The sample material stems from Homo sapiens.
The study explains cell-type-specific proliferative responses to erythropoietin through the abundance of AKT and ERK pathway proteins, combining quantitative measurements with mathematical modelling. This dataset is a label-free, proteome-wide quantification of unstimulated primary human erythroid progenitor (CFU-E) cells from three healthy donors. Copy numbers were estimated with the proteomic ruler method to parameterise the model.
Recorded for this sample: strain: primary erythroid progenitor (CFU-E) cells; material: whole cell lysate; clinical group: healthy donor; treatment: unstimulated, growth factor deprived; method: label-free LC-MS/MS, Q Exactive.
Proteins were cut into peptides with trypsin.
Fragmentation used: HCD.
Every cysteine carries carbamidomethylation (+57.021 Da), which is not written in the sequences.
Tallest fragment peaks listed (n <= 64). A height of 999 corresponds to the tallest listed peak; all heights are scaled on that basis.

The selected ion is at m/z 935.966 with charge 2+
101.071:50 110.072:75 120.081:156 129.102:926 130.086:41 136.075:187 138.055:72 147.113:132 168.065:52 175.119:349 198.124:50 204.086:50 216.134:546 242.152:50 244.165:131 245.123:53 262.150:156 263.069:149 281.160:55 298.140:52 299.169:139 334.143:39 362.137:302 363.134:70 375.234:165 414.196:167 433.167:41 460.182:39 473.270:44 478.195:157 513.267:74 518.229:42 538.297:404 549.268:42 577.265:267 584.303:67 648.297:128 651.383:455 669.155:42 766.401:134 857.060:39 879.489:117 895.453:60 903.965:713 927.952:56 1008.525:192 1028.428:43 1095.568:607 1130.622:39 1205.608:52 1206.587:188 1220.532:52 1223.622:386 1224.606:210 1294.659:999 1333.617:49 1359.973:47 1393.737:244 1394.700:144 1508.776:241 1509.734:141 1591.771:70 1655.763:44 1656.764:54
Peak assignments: 1294.659 y11, 903.965 parent-CH4SO 2+, 1095.568 y9, 216.134 b2, 651.383 y5, 538.297 y4, 1223.622 y10, 175.119 y1, 362.137 M(ox)DV internal, 577.265 b5, 1393.737 y12, 1508.776 y13, 1008.525 y8, 1206.587 y10-NH3, 136.075 Imm-Y, 414.196 b4-CH4SO, 375.234 y3, 478.195 b4, 262.150 y2, 263.069 M(ox)D internal, 299.169 b3-CH4SO, 766.401 y6, 648.297 b6, 879.489 y7, 513.267 b5-CH4SO, 1591.771 b14-H2O, 584.303 b6-CH4SO, 1656.764 y14 iso1, 245.123 y2-NH3, 1205.608 y10-H2O, 1220.532 b11, 101.071 Imm-Q, 198.124 b2-H2O, 1333.617 b12, 1655.763 y14, 549.268 a5, 460.182 b4-H2O
Putative peptide: SKM(ox)DVAQSELDIYLSR - 99%
Elemental formula: C79H131N21O29S
Bonds covered: 14 of 15
From protein: Structural maintenance of chromosomes protein 4 (SMC4, Q9NTJ3)
Protein's organism: Homo sapiens